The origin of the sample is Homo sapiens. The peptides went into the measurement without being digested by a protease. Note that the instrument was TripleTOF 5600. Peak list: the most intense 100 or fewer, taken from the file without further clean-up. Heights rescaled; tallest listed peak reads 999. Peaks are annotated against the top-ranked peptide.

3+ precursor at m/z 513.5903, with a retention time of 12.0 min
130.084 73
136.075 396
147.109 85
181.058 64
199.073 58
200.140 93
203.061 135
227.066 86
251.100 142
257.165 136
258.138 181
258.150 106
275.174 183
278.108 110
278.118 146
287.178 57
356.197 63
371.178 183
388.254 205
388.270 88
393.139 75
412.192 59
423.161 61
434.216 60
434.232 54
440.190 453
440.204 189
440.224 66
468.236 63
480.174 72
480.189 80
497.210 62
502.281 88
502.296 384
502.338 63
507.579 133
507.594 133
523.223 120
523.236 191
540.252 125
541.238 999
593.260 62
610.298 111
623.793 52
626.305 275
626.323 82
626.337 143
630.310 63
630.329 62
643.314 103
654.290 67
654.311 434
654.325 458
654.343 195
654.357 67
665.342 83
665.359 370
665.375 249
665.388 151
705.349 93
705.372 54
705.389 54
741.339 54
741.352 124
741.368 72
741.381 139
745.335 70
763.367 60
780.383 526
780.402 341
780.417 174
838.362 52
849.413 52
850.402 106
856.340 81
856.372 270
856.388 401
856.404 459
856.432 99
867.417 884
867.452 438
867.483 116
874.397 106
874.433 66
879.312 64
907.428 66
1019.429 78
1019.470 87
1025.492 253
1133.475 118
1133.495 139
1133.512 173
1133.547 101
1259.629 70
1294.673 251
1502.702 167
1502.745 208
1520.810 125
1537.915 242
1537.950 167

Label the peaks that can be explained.
y1-17 = 130.084, immonium Y = 136.075, y1 = 147.109, internal SD = 203.061, b2-18 = 227.066, y2-17 = 258.150, y2 = 275.174, internal YN = 278.108, internal NIQ = 356.197, b7-18^2+ = 371.178, y3 = 388.254, internal DYN = 393.139, y7^2+ = 434.216, b4-18 = 440.190, internal SDYN = 480.174, y4 = 502.296, precursor-18^3+ = 507.579, b5-18 = 541.238, b11-18^2+ = 623.793, b6-18 = 654.325, y5 = 665.359, y12^2+ = 705.349, b7-18 = 741.352, y6-17 = 763.367, y6 = 780.383, y7-18 = 849.413, y7-17 = 850.402, b8-18 = 856.372, y7 = 867.417, b8 = 874.397, b9-18 = 1019.429, b10-18 = 1133.495, y11 = 1294.673

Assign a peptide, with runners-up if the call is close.
EDGRTLSDYNIQK [almost certain, 99%]

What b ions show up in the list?
b8.

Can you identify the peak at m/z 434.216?
m/z 434.216, ion y7^2+, the last 7 residues (SDYNIQK), charge 2+.